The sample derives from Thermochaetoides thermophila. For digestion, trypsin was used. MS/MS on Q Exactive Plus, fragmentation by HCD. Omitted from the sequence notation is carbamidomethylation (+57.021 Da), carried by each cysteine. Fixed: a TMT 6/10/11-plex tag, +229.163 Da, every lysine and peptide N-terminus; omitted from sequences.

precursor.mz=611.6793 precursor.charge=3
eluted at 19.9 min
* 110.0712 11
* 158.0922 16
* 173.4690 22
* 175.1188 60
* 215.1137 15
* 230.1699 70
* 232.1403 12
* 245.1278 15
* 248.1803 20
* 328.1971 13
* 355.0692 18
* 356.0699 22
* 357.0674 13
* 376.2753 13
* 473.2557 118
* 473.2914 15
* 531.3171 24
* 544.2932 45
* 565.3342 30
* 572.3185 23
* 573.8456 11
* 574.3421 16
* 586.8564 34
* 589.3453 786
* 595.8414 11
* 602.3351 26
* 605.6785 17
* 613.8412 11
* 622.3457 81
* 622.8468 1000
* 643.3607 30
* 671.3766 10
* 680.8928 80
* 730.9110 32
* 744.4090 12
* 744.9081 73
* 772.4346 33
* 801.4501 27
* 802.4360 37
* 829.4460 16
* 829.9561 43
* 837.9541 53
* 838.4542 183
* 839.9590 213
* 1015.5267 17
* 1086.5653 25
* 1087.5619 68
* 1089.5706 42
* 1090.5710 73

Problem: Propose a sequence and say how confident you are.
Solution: GADAVEKDPFLGR (prob. 99%)

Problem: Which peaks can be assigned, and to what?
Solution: y1 (175.1188), y2 (232.1403), y5 (589.3453), y7++ (531.3171), y8++ (595.8414), y10++ (680.8928), b3 (473.2557), b4 (544.2932), b5 (643.3607), b7++ (565.3342), b8++ (622.8468), b9++ (671.3766), b10++ (744.9081), b11++ (801.4501), b12++ (829.9561), y1-NH3 (158.0922), y2-NH3 (215.1137), y3-NH3 (328.1971), y5-NH3 (572.3185), b8-H2O++ (613.8412), precursor-H2O+++ (605.6785), internal-PF (245.1278), internal-KD (473.2914), internal-EKD (602.3351), cleaved tag (230.1699)

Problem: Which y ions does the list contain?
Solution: y1, y2, y5, y7, y8 and y10.